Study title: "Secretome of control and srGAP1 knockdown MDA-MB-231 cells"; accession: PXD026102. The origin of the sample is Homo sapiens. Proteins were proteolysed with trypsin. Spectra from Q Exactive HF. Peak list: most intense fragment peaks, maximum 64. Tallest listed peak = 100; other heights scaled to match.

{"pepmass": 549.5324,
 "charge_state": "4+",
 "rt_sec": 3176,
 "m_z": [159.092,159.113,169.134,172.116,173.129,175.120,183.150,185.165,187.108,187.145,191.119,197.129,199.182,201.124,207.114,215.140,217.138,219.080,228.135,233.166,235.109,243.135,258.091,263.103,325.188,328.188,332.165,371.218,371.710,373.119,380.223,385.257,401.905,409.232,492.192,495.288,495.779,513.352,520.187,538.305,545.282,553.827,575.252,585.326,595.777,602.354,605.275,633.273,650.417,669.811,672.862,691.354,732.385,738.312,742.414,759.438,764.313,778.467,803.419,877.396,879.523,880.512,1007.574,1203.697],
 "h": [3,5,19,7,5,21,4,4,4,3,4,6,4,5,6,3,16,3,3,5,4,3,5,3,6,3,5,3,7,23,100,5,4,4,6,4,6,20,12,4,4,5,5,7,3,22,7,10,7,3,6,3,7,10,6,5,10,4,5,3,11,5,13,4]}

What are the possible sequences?
M[+15.9949]ALENYLAALQSDPPRPHR (secure)

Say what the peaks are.
175.120 -> y1, 219.080 -> b2, 332.165 -> b3, 371.710 -> y6-NH3^2, 380.223 -> y6^2, 409.232 -> y3, 545.282 -> y9^2, 575.252 -> b5, 585.326 -> int PPRPH, 672.862 -> y12^2, 738.312 -> b6, 742.414 -> y6-NH3, 759.438 -> y6
Likely also present: MIPC[+57.0215]DFLIPVQTQHPIRK, charge 4, m/z 549.05; its peaks: 513.352 -> y4, 764.313 -> b6, 778.467 -> y6, 877.396 -> b7, 879.523 -> y7, 1007.574 -> y8, 1203.697 -> y10